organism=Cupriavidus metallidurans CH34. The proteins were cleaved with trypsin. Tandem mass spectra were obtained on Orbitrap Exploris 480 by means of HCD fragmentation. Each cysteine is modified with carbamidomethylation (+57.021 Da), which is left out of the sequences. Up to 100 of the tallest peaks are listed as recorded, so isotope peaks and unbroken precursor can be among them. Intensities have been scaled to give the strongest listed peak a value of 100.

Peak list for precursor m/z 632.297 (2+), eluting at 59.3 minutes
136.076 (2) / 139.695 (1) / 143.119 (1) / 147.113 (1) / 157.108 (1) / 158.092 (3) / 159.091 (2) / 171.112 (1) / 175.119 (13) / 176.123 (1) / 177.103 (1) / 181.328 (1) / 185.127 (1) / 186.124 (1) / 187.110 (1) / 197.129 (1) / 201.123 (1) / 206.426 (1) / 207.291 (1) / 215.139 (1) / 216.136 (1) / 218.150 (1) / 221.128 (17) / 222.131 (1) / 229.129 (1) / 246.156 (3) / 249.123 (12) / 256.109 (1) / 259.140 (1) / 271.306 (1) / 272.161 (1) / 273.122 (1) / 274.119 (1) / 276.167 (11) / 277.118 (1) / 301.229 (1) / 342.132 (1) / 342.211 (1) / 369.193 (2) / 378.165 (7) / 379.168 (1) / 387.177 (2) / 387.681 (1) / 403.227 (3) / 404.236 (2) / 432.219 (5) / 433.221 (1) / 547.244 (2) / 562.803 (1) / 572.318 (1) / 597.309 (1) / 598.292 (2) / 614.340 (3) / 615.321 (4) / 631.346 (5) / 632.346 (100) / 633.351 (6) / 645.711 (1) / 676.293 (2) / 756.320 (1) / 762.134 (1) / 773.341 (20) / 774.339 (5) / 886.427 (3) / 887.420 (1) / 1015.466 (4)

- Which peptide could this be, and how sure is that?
  TFEIPEDGEAR, probability 99%

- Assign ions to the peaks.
  y1-18	157.108
y1-17	158.092
y1	175.119
y1 M+1	176.123
a2	221.128
a2 M+1	222.131
y2-17	229.129
y2	246.156
b2	249.123
int. FE	277.118
int. PED	342.132
b3	378.165
b3 M+1	379.168
y7(2+)	387.177
y7(2+) M+1	387.681
y4	432.219
y4 M+1	433.221
y5	547.244
y6	676.293
y7-17	756.320
y7	773.341
y7 M+1	774.339
y8	886.427
y9	1015.466

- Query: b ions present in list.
  b2 and b3.

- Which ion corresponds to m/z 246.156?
  The signal at m/z 246.156 corresponds to y2, namely the last 2 residues (AR), charge 1+.

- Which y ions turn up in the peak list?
  y1, y2, y4, y5, y6, y7, y8 and y9.

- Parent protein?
  Isocitrate dehydrogenase [NADP] (icdA, Q1LGX5), residues 428 to 438.